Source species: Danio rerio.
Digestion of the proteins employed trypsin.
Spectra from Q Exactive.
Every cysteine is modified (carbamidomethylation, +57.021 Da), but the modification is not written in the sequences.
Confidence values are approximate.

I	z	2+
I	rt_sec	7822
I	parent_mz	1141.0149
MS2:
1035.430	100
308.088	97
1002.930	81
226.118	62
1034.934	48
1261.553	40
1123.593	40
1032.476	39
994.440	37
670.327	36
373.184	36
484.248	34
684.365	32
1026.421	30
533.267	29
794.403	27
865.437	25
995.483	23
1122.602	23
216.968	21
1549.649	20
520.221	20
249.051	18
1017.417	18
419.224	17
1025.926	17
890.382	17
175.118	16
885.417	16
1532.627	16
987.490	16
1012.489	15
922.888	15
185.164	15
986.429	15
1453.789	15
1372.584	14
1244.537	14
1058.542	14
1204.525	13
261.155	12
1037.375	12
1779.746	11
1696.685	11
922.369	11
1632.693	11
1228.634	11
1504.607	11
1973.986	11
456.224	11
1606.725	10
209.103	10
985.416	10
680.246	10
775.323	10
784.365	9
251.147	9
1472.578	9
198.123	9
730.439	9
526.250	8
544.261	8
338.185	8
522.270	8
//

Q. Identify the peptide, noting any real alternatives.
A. VIPQFM(+15.99)CQGGDFTNHNGTGGK
Confidence: very high
Other candidates: none found

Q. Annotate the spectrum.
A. y19++ M+1 at 1035.430, y19-CH4SO++ at 1002.930, y19++ at 1034.934, y13 at 1261.553, y10 at 1032.476, y7 at 670.327, int. PQF at 373.184, y19-NH3++ at 1026.421, y6 at 533.267, y15 at 1549.649, int. PQFM(+15.99) at 520.221, y5 at 419.224, y19-H2O++ at 1025.926, y17-CH4SO++ at 890.382, y9 at 885.417, y15-NH3 at 1532.627, b16-H2O++ at 922.888, a2 at 185.164, y14-NH3 at 1372.584, y13-NH3 at 1244.537, y12 at 1204.525, y3 at 261.155, y17-CH4SO at 1779.746, y16 at 1696.685, y17++ at 922.369, y15++ at 775.323, y8 at 784.365

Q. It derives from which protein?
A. Peptidyl-prolyl cis-trans isomerase (ppifb, Q3B738), residues 83 to 103; number of other genes with the same peptide: 1.

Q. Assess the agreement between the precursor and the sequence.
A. The calculated value is m/z 1141.0099, and the resulting error is +4.4 ppm.

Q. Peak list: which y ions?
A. y3, y5, y6, y7, y8, y9, y10, y12, y13, y15, y16, y17 and y19.